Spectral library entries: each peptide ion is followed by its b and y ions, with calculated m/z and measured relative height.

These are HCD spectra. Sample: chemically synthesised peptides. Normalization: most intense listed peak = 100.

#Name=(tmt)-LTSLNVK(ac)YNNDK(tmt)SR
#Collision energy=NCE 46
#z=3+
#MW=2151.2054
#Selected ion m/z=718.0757
m/z,Int.,label
175.119,60,y1
262.151,16,y2
310.208,27,y3^2
343.254,93,b1
367.722,3,y4^2
444.302,58,b2
514.321,8,b7^2
531.334,100,b3
563.296,3,y7^2
619.409,30,y3
644.418,50,b4
734.436,3,y4
758.461,87,b5
848.479,5,y5
857.529,18,b6
962.522,8,y6
1027.635,5,b7
1125.585,10,y7
1295.691,7,y8

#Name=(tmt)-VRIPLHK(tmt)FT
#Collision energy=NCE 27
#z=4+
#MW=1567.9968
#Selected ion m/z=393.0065
m/z,Int.,label
120.066,3,y1
243.174,3,b2^2
267.134,8,y2
299.716,2,b3^2
315.878,48,b6^3
348.242,3,b4^2
381.229,2,y4^2
404.784,76,b5^2
434.964,100,b7^3
473.313,16,b6^2
483.987,7,b8^3
486.297,3,y6^2
624.392,15,y3
761.451,2,y4
808.561,2,b5

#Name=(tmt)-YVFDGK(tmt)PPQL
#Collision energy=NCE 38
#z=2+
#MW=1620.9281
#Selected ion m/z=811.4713
m/z,Int.,label
260.160,3,y2
357.213,20,y3
393.234,48,b1
454.266,100,y4
492.302,26,b2
584.842,41,b6^2
633.368,11,b7^2
639.370,9,b3
745.924,15,b9^2
754.397,44,b4
868.545,22,y6
983.572,9,y7
1130.641,8,y8
1168.677,9,b6
1229.709,5,y9

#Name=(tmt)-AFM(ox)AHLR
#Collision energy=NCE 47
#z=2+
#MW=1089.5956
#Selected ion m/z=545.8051
m/z,Int.,label
175.119,100,y1
288.203,13,y2
301.207,33,b1
425.262,5,y3
448.276,20,b2
496.299,12,y4
595.311,6,b3
643.334,9,y5
666.348,4,b4

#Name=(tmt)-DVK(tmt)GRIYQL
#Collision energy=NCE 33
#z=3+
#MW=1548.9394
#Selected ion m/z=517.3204
m/z,Int.,label
132.102,27,y1
260.160,16,y2
345.197,70,b1
401.265,41,b3^2
423.224,5,y3
429.776,11,b4^2
444.266,8,b2
507.827,19,b5^2
553.848,16,y7^2
603.382,100,y8^2
645.900,27,b7^2
709.930,14,b8^2

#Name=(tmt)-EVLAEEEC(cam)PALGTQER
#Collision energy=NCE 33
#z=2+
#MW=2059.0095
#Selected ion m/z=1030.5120
m/z,Int.,label
175.119,9,y1
304.162,1,y2
359.213,25,b1
432.220,1,y3
458.281,22,b2
533.268,1,y4
571.365,16,b3
590.289,5,y5
642.402,10,b4
703.373,2,y6
771.445,8,b5
871.463,7,y8
900.488,5,b6
1029.530,6,b7
1031.494,100,y9
1160.536,3,y10
1189.561,4,b8
1289.579,3,y11
1357.651,1,b10
1418.622,2,y12
1489.659,3,y13
1602.743,2,y14